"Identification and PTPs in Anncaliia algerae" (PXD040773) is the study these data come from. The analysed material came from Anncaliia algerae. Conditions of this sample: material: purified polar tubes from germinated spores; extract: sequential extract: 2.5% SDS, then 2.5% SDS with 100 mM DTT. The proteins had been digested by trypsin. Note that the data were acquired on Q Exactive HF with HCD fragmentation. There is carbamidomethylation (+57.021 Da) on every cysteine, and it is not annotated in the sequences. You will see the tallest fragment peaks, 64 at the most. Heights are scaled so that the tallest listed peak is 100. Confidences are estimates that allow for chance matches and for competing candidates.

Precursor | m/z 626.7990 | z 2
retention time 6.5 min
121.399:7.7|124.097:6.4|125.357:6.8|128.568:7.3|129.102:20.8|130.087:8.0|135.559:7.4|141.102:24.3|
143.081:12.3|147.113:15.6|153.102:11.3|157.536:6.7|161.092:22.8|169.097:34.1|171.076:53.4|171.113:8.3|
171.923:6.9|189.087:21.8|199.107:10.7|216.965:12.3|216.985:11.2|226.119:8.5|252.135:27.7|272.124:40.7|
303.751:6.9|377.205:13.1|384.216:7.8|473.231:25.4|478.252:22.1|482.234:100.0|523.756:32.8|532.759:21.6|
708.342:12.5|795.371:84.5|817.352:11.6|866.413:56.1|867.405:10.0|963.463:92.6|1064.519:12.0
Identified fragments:
147.113	y1
377.205	y3
478.252	y4
708.342	y6
795.371	y7
866.413	y8
963.463	y9
482.234	y9^2
1064.519	y10
532.759	y10^2
189.087	b2
129.102	y1-H2O
130.087	y1-NH3
473.231	y9-H2O^2
523.756	y10-H2O^2
171.076	b2-H2O
272.124	b3-H2O
161.092	a2
141.102	PA-CO internal
169.097	PA internal
171.113	TP-CO internal
199.107	TP internal
Assignment: TSTPASTETTEK (confidence 99%)
Chemical formula: C50H85N13O24
Monoisotopic mass: 1251.5830 Da
Intensity explained: 81%
Backbone bonds with an ion: 8 of 11
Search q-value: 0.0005